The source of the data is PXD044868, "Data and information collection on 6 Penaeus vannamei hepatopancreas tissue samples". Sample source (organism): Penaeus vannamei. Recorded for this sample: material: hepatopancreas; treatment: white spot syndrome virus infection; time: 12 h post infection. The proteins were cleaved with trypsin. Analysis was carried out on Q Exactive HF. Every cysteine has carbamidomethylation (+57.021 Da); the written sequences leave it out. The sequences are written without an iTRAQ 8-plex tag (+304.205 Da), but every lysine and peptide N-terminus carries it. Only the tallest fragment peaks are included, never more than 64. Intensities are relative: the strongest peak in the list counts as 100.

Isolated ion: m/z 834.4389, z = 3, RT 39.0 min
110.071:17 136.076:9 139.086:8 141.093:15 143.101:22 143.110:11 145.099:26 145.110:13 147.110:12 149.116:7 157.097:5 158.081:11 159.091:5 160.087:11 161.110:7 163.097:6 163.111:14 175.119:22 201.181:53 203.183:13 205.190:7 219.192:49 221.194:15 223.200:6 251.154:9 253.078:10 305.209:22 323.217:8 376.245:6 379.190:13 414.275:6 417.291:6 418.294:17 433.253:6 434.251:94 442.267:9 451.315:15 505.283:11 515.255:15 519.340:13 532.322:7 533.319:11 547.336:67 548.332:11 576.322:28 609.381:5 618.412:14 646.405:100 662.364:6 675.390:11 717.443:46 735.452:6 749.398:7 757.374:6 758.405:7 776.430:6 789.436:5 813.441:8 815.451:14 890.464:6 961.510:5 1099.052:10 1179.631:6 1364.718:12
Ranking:
#1 HGEEIFGTFTMKPNER	90%
PTMs: only the fixed ones
Chemical formula: C97[13C]14H173N29[15N]2O32S
Monoisotopic mass: 2500.2994 Da
Precursor mass error: -1.8 ppm
Source protein: type I protein arginine methyltransferase (C7M84_000925, A0A423TV72)
Species: Penaeus vannamei
Measured neutral mass: 2500.295 Da
Peak assignments: whole tag = 305.209, y1+ = 175.119, Imm-H = 110.071, y4+ = 515.255, b4++ = 379.190, b1+ = 442.267, a1+ = 414.275, b4+ = 757.374, y7+ = 1179.631